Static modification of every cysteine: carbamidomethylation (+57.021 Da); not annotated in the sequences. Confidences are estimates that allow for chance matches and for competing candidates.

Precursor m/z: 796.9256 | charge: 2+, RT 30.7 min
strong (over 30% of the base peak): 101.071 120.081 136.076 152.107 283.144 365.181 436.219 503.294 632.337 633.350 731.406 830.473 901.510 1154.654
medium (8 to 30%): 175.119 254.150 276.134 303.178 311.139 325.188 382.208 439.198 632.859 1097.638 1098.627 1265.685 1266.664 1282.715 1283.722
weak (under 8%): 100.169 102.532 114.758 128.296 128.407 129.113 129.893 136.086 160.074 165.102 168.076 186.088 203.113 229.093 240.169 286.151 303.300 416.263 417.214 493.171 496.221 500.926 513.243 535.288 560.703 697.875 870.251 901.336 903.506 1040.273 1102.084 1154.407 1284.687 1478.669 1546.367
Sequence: YFQGK[+68.0262]AVVESIQR
Estimated probability: 99%
PTMs: crotonylation on K5
Chemical formula: C73H113N19O21
Precursor mass error: +0.5 ppm
Explained intensity: 78%
Cleavages seen: 11 of 12
Source protein: Small ribosomal subunit protein uS8 (rpsH, P0A7W9)
Organism: Escherichia coli
Peak assignments: {"175.12": "y1", "303.18": "y2", "416.26": "y3", "503.29": "y4", "632.34": "y5", "731.41": "y6", "830.47": "y7", "901.51": "y8", "1097.64": "y9", "1154.65": "y10", "1282.72": "y11", "311.14": "b2", "439.20": "b3", "496.22": "b4", "286.15": "y2-NH3", "1265.69": "y11-NH3", "632.86": "y11-H2O++", "633.35": "y11-NH3++", "283.14": "a2", "186.09": "internal QG", "254.15": "internal GK[+68.0262]", "276.13": "internal FQ", "325.19": "internal GK[+68.0262]A", "382.21": "internal QGK[+68.0262]", "101.07": "immonium Q", "120.08": "immonium F", "129.11": "immonium R", "136.08": "immonium Y", "1283.72": "y11 M+1"}

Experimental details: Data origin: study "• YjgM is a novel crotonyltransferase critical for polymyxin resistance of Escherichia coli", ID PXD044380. This one is from Escherichia coli. Sample conditions: material: whole-cell protein; genotype: wild type; extract: crotonyl-lysine peptide enrichment. The sample was digested using trypsin. Peptides were fragmented with HCD and the spectra were recorded on Q Exactive.